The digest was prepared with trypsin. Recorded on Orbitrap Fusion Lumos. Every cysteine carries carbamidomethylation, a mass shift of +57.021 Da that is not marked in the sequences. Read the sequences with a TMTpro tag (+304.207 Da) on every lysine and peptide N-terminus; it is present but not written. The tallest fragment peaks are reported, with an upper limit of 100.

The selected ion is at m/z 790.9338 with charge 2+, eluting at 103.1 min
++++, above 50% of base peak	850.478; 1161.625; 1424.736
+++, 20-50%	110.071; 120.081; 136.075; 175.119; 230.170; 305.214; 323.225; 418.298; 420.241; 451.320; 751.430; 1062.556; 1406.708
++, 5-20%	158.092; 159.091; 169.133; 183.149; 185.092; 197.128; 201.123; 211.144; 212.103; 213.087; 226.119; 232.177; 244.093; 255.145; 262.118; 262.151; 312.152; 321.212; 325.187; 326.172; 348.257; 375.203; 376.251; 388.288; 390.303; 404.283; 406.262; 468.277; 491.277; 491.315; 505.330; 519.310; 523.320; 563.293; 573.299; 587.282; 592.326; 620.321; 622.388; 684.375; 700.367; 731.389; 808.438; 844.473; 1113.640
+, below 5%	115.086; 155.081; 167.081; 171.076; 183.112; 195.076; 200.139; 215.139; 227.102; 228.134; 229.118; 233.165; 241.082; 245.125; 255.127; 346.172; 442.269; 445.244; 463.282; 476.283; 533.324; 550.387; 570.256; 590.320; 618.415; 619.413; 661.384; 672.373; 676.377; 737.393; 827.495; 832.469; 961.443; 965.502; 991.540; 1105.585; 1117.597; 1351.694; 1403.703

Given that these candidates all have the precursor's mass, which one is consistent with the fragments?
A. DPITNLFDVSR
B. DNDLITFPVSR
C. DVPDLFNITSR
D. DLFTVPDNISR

Answer: C (DVPDLFNITSR). The counts of b and y ions that match are 4 for A, 4 for B, 15 for C and 5 for D.

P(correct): 0.99
Annotation: 120.08 imm. F, 158.09 y1-17, 175.12 y1, 245.13 y2-17, 262.15 y2, 305.21 whole tag, 326.17 internal PDL, 346.17 y3-17, 375.20 internal LFN, 420.24 b1, 476.28 y4, 491.32 a2, 519.31 b2, 573.30 y5-17, 587.28 internal PDLFN, 590.32 y5, 700.37 internal PDLFNI, 731.39 b4, 737.39 y6, 832.47 y7-18, 844.47 b5, 850.48 y7, 965.50 y8, 991.54 b6, 1062.56 y9, 1105.59 b7, 1161.63 y10
Likely co-fragmented peptide: GEEPGQDQDPVQLLSGFPR, 3+, precursor 791.74. Ions: 491.28 b2, 563.29 y5, 620.32 b3, 676.38 y6, 1113.64 y10